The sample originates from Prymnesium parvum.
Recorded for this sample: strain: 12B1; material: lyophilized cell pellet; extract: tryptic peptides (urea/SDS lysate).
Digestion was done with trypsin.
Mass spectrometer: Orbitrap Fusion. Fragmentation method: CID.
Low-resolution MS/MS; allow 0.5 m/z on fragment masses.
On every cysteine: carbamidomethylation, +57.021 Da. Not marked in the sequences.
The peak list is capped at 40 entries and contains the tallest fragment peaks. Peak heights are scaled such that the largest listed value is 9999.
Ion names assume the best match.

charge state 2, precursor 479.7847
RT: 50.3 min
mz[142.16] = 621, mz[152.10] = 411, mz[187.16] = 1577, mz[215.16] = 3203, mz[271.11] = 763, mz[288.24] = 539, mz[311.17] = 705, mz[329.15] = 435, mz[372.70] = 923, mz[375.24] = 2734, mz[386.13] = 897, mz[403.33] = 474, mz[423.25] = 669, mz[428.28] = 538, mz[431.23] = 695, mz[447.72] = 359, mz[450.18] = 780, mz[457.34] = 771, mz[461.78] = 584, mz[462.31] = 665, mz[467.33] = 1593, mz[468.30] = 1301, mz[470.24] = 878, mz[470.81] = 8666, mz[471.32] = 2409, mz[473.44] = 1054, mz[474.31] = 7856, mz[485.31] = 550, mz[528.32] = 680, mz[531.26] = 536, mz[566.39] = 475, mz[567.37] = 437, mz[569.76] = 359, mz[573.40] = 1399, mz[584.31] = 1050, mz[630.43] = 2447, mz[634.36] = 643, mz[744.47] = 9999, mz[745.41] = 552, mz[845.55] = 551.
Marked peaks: y7 744.47, prec-H2O++ 470.81, y4 474.31, b2 215.16, y3 375.24, y6 630.43, b5-H2O 467.33, a2 187.16, y5 573.40, b6 584.31, y7++ 372.70, b4 386.13, y2-NH3 271.11, b3-H2O 311.17, y8++ 423.25, y7 13C 745.41, y8 845.55, b5 485.31, y2 288.24, b6-H2O 566.39, b3 329.15
Leading candidate: LTNGVVSLR, firm, 99%
PTMs: none | Chemical formula: C41H75N13O13 | Calculated monoisotopic mass: 957.5607 Da | Error: -6.1 ppm | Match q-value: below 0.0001 | Source protein: Uncharacterized protein (AB1Y20_021040, A0AB34JIJ0) | Neutral mass: 957.555 Da